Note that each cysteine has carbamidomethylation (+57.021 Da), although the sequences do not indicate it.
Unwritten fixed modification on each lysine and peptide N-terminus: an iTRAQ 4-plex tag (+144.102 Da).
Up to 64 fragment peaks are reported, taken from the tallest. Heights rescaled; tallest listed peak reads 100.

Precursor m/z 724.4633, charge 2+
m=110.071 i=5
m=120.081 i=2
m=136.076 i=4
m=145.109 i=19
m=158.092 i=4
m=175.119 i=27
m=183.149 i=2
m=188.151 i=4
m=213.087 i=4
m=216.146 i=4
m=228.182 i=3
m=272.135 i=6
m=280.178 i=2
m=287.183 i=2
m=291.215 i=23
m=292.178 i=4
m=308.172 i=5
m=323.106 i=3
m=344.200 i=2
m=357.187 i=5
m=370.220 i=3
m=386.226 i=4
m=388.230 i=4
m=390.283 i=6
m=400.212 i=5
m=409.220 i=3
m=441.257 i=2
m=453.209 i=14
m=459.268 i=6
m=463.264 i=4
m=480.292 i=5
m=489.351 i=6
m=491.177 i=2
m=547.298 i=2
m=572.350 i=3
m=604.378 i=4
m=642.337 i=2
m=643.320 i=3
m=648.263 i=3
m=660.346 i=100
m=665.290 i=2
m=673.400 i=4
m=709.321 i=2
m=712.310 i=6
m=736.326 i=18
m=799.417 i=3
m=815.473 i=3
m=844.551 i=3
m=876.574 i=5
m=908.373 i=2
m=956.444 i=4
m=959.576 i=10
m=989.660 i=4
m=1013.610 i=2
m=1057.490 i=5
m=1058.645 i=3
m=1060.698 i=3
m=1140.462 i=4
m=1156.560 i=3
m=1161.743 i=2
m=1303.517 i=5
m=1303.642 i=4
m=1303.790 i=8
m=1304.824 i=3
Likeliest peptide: AATALKDVVK
Match confidence: almost certain
Mods: only the fixed ones; Molecular formula: C57[13C]9H118N15[15N]3O17; Calculated monoisotopic mass: 1446.9135 Da; Bond coverage: 9 of 9; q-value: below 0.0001; From protein: Protein disulfide-isomerase A6 (Pdia6, Q922R8); Protein positions: 68-77; Organism: Mus musculus; Measured neutral mass: 1446.912 Da; Residues whose order the peaks leave open: none
Matched peaks:
291.215	y1
390.283	y2
489.351	y3
604.378	y4
876.574	y5
989.660	y6
1060.698	y7
1161.743	y8
216.146	b1
287.183	b2
388.230	b3
459.268	b4
572.350	b5
844.551	b6
959.576	b7
480.292	b7 2+
1058.645	b8
370.220	b3-H2O
441.257	b4-H2O
188.151	a1
145.109	tag ion

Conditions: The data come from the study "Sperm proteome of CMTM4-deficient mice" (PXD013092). The specimen is from Mus musculus. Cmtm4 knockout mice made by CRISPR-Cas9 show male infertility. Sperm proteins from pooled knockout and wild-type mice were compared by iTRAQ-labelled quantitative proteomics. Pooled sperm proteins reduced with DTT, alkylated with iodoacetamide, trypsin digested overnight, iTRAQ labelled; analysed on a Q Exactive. Sample conditions: material: sperm; itraq mix: Cmtm4 knockout and wild type. Proteins were digested with trypsin. Acquired on Q Exactive.